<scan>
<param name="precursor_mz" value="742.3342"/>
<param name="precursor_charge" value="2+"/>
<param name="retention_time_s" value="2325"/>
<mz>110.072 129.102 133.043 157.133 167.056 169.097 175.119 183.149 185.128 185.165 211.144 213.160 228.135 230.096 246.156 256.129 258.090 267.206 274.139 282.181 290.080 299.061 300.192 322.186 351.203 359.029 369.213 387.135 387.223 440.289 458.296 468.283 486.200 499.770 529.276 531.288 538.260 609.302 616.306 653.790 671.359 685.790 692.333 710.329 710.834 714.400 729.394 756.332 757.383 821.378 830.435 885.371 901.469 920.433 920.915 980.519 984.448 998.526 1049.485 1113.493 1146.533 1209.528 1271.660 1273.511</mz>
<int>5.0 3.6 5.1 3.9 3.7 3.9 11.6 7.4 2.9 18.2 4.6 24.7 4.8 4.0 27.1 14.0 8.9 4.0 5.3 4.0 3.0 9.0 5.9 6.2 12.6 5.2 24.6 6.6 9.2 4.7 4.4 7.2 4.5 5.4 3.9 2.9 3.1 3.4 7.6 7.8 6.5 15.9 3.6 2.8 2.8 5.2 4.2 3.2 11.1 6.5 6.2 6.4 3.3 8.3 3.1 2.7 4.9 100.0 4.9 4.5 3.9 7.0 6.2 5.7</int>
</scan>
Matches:
- LPC[Carbamidomethyl]EVEM[Oxidation]ASEFR (good)
Mods: carbamidomethylation on C3 and oxidation on M7; Calculated monoisotopic mass: 1482.6483 Da; Error: +3.7 ppm; Backbone bonds with an ion: 10 of 11; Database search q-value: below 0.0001; Source protein: Glutamine--fructose-6-phosphate aminotransferase [isomerizing] (glmS, Q0RRN6); Location: 369-380; Observed mass: 1482.654 Da; Order taken from the database: S9-E10
Labelled peaks: 133.043 -> C(cam) immonium, 175.119 -> y1, 183.149 -> a2, 211.144 -> b2, 322.186 -> y2, 538.260 -> y4, 609.302 -> y5, 653.790 -> y11-CH4SO^2, 685.790 -> y11^2, 692.333 -> y6-CH4SO, 710.329 -> b6-H2O, 756.332 -> y6, 821.378 -> y7-CH4SO, 885.371 -> y7, 984.448 -> y8, 1049.485 -> y9-CH4SO, 1113.493 -> y9, 1273.511 -> y10
Probable co-eluting peptide: LVSSVPATISPADAR, charge 2, m/z 742.41; its peaks: 213.160 -> b2, 246.156 -> y2, 300.192 -> b3, 387.223 -> b4, 529.276 -> y5, 616.306 -> y6, 830.435 -> y8, 901.469 -> y9, 998.526 -> y10, 1271.660 -> y13

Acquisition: In terms of species, the sample is from Frankia alni ACN14a. Proteomic profiling of the nitrogen-fixing actinobacterium Frankia alni ACN14a to define proteins involved in its molecular dialogue with its actinorhizal plant host. Sample conditions: strain: ACN14a. Enzyme used for proteolysis: trypsin. Data were collected on Q Exactive.